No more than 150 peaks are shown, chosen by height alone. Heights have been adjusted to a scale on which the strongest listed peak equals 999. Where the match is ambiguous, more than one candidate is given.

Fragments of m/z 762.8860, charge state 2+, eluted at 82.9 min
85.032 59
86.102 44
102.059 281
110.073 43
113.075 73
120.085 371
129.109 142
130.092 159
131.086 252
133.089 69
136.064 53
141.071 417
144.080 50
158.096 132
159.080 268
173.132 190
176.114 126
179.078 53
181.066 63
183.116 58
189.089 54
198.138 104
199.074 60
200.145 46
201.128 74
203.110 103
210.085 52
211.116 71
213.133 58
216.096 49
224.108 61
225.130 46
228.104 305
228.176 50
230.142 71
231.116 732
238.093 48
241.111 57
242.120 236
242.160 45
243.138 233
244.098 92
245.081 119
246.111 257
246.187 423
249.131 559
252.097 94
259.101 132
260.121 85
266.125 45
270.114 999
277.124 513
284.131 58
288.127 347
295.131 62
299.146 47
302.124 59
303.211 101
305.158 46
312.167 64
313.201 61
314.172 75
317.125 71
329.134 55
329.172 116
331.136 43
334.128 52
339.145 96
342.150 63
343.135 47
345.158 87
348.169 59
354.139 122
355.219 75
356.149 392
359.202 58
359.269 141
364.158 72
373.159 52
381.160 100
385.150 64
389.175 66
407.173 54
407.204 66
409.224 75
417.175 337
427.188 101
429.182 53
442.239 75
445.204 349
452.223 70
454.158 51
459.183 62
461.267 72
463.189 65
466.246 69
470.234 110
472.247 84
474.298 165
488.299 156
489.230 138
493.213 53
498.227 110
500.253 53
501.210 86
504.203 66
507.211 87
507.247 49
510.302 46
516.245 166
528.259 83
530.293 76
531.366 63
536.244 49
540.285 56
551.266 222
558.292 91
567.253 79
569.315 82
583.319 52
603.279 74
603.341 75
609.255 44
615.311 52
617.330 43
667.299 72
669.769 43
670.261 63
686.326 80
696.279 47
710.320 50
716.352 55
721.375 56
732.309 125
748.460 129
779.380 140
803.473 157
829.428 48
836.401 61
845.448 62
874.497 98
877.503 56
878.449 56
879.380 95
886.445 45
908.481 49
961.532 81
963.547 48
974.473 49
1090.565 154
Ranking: {"GTEFESASLEDIVK": 0.99}
Modified residues: none; Elemental formula: C66H105N15O26; Mass error: +14.4 ppm; Backbone bonds with an ion: 10 of 13; Observed mass: 1523.757 Da
Fragment annotation:
  246.187 y2+
  359.269 y3+
  474.298 y4+
  603.341 y5+
  803.473 y7+
  874.497 y8+
  961.532 y9+
  1090.565 y10+
  159.080 b2+
  288.127 b3+
  130.092 y1-NH3+
  228.176 y2-H2O+
  141.071 b2-H2O+
  270.114 b3-H2O+
  417.175 b4-H2O+
  131.086 a2+
  260.121 a3+
  228.104 SAS-H2O internal
  246.111 SAS internal
  359.202 SASL internal
  364.158 FES internal
  445.204 SLED internal
  507.211 TEFE internal
  102.059 imm(E)
  120.085 imm(F)

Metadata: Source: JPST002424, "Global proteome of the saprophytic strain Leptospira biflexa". The study catalogues the global proteome of the saprophytic spirochete Leptospira biflexa serovar Patoc strain Patoc 1 (Paris). It compares the proteome with that of pathogenic Leptospira interrogans by orthology analysis. The runs are gel sections of SDS-PAGE lanes of L. biflexa protein samples. Leptospira biflexa cell proteins separated by SDS-PAGE; lanes cut into sections, in-gel digested, analysed by LC-MS/MS on a Q Exactive. Digested with trypsin. Instrument of acquisition: Q Exactive.